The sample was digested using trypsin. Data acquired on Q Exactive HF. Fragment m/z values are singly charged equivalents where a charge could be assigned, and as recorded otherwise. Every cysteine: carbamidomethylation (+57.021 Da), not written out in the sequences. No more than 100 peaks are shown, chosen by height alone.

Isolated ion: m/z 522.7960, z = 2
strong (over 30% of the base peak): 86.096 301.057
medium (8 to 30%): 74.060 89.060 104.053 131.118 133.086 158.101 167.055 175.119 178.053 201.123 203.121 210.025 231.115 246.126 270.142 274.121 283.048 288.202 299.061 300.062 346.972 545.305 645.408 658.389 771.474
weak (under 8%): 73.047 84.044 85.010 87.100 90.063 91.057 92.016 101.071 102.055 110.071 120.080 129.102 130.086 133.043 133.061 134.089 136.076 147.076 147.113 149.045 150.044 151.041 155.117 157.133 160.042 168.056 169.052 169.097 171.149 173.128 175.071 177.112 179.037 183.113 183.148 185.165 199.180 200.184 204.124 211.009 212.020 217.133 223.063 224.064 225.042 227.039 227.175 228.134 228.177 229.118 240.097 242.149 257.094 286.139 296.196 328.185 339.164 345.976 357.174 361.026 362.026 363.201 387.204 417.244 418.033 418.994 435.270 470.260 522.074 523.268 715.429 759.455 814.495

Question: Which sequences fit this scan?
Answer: LCLLQEIR [firm]

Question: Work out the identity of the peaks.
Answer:
84.04 → imm E-H2O
86.10 → imm L/I
87.10 → imm L/I M+1
101.07 → imm Q
102.06 → imm E
133.04 → imm C(cam)
175.12 → y(1)
246.13 → a(2)
274.12 → b(2)
288.20 → y(2)
387.20 → b(3)
417.24 → y(3)
545.31 → y(4)
658.39 → y(5)
771.47 → y(6)

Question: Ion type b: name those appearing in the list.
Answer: b2 and b3.